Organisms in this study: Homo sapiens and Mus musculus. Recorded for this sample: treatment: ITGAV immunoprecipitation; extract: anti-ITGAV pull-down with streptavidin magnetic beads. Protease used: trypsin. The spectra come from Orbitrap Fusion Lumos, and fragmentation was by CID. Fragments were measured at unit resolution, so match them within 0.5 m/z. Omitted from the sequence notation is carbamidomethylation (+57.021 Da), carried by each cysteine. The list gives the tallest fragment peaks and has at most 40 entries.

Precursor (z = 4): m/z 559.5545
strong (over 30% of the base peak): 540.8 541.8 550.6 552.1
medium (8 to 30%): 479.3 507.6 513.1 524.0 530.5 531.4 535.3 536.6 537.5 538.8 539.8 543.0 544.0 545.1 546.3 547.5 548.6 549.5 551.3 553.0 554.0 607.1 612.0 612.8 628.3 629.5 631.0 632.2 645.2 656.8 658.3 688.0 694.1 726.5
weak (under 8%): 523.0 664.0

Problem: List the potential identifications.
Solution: RLAPSPARPRHPAEAPNNGAR
Reliability: confident
Other possibilities: none

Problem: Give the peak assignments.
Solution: 531.4 = y5 | 552.1 = b10++ | 628.3 = y6 | 664.0 = b19+++ | 694.1 = y13++ or y20+++

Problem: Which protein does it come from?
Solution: Insulin receptor substrate 4 (IRS4, O14654, Homo sapiens), residues 435 to 455.

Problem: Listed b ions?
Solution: b10 and b19.